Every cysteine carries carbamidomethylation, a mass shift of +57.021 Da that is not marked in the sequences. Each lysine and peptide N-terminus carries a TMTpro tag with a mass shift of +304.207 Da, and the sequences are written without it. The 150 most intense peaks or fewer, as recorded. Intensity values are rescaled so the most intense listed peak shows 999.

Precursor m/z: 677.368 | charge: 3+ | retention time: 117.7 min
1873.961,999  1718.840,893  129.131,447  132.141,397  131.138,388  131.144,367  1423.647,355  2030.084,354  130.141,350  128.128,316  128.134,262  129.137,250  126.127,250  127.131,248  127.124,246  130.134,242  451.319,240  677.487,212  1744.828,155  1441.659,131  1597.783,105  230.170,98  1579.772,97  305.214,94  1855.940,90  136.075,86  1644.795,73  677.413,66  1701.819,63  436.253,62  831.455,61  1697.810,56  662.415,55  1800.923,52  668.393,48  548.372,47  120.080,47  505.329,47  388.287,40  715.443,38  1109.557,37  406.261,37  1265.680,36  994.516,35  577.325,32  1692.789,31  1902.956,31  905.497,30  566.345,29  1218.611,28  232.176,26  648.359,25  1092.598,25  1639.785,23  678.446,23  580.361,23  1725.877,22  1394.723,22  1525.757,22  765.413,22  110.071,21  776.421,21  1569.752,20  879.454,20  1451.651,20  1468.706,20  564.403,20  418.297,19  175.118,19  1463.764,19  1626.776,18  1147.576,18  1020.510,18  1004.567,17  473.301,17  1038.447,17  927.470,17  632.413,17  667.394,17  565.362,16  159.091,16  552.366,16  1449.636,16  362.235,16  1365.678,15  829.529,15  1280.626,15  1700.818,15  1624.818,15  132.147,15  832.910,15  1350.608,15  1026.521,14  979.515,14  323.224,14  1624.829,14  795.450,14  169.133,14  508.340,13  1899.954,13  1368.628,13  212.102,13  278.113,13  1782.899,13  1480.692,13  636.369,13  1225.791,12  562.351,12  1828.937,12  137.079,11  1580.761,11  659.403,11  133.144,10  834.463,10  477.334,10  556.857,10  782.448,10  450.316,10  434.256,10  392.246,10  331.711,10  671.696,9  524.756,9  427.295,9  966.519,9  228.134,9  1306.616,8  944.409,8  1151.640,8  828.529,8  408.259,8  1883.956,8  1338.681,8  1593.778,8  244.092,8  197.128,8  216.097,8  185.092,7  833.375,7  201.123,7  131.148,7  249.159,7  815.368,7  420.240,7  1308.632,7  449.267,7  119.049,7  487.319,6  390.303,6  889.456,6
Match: not identified

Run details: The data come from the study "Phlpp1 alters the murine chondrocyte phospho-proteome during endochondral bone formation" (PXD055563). Origin (species): Mus musculus. Sample details: material: chondrocytes; extract: total protein (unenriched); fraction: 01. The digesting enzyme was trypsin. What were the spectra measured on? Orbitrap Fusion Lumos.